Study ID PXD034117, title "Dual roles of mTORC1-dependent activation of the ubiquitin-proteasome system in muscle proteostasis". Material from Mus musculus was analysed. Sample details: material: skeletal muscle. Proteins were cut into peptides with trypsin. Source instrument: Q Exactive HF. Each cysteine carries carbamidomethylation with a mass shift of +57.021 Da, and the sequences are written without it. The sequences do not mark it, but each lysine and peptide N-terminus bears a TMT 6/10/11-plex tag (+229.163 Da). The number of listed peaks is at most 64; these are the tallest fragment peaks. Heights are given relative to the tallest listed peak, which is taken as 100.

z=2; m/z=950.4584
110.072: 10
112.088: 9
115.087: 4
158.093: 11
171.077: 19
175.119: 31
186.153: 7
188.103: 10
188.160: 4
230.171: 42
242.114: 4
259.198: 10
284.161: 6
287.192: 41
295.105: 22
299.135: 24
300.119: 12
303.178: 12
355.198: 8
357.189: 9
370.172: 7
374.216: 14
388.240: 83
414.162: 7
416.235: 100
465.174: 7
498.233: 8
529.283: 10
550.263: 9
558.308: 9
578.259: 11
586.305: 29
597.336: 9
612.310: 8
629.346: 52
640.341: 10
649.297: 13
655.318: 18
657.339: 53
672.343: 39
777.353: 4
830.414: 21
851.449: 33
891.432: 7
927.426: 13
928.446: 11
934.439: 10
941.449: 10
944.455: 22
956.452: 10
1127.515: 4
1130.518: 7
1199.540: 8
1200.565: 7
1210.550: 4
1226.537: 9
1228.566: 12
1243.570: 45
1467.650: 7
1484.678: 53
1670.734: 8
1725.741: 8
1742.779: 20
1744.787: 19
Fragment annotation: 175.119 = y(1) +R; 303.178 = y(3) +GA; 374.216 = y(4) +A; 672.343 = y(7) +P[Oxidation]GQ; 830.414 = y(9) +GT; 944.455 = y(10) +N; 1130.518 = y(12) +GE; 1243.570 = y(13) +P[Oxidation]; 1484.678 = y(16) +P[Oxidation]GA; 287.192 = b(1) +G; 416.235 = b(2) +E; 529.283 = b(3) +P[Oxidation]; 586.305 = b(4) +G; 657.339 = b(5) +A; 956.452 = b(8) +P[Oxidation]GE; 1127.515 = b(10) +NG; 1228.566 = b(11) +T; 158.093 = y(1)-17; 357.189 = y(4)-17; 655.318 = y(7)-17; 927.426 = y(10)-17; 1226.537 = y(13)-17; 649.297 = y(14)-17^2+; 1467.650 = y(16)-17; 1210.550 = b(11)-18; 259.198 = a(1); 388.240 = a(2); 558.308 = a(4); 629.346 = a(5); 1200.565 = a(11); 941.449 = precursor-18^2+; 171.077 = int. P[Oxidation]G; 242.114 = int. P[Oxidation]GA; 299.135 = int. P[Oxidation]GQ; 300.119 = int. EP[Oxidation]G; 370.172 = int. P[Oxidation]GQA; 414.162 = int. P[Oxidation]GEN; 498.233 = int. P[Oxidation]GQAGA; 112.088 = Imm-R-17; 230.171 = cleaved tag
Sequence: GEP[Oxidation]GAP[Oxidation]GENGTP[Oxidation]GQAGAR
Assignment confidence: moderate
Observed mass: 1898.902 Da